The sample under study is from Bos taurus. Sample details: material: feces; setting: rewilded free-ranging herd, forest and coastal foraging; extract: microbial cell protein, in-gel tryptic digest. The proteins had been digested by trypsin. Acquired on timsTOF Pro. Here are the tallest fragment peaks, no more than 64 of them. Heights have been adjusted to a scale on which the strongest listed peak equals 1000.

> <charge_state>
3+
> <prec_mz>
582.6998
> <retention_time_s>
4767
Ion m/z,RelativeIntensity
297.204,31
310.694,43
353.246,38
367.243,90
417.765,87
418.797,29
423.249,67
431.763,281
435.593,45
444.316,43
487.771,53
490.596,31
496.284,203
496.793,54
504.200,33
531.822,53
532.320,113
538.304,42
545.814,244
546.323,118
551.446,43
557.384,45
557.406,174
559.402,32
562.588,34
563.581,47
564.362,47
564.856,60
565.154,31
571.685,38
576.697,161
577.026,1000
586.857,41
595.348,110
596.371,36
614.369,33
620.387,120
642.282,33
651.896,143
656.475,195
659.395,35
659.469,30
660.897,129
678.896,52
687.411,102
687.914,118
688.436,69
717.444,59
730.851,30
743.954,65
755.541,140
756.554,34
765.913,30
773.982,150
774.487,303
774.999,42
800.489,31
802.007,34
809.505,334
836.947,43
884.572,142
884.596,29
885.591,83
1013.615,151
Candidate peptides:
- KALLGHLEEVVLALLK	99%
PTMs: none
Monoisotopic mass: 1745.0815 Da
Share of listed intensity explained: 69%
Cleavages seen: 14 of 15
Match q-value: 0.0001
Ion assignments: 444.316 -> y(4), 557.406 -> y(5), 656.475 -> y(6), 755.541 -> y(7), 884.572 -> y(8), 1013.615 -> y(9), 660.897 -> y(12)++, 717.444 -> y(13)++, 773.982 -> y(14)++, 809.505 -> y(15)++, 620.387 -> b(6), 310.694 -> b(6)++, 367.243 -> b(7)++, 431.763 -> b(8)++, 496.284 -> b(9)++, 545.814 -> b(10)++, 595.348 -> b(11)++, 651.896 -> b(12)++, 687.411 -> b(13)++, 743.954 -> b(14)++, 800.489 -> b(15)++, 423.249 -> b(8)-NH3++, 487.771 -> b(9)-NH3++, 678.896 -> b(13)-NH3++, 576.697 -> prec-H2O+++, 577.026 -> prec-NH3+++, 687.914 -> b(13)++ 13C